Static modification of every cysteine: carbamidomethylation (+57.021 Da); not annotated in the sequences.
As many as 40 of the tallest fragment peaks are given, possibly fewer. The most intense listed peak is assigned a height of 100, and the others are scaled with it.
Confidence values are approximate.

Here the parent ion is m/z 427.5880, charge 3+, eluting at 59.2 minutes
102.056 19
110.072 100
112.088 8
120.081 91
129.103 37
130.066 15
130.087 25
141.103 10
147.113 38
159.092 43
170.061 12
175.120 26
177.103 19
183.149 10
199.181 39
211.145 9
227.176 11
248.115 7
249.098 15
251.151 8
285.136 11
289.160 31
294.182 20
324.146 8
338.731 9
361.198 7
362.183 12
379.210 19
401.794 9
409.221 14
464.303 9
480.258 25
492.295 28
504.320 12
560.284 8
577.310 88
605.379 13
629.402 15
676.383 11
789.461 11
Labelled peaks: 175.120: y1 +R, 409.221: y3 +SF, 480.258: y4 +A, 577.310: y5 +P, 289.160: y5^2+, 676.383: y6 +V, 789.461: y7 +L, 227.176: b2 +II, 492.295: b4 +QH, 605.379: b5 +L, 560.284: y5-17, 199.181: a2, 464.303: a4, 251.151: int. HL, 379.210: int. IQH, 110.072: H immonium, 112.088: R-17 immonium, 120.081: F immonium
Interpretation: IIQHLVPASFR (confidence 0.99)
Modifications: none
Monoisotopic mass: 1279.7401 Da
Error: +1.6 ppm
Explained intensity: 60%
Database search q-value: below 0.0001
Protein: Mini-chromosome maintenance complex-binding protein (MCMBP, Q9BTE3)

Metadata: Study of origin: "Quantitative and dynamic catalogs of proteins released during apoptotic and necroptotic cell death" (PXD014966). Taxon: Homo sapiens. Sample conditions: time: 3 h; method: label-free. Protein digestion was performed with trypsin. Precursors were fragmented using HCD.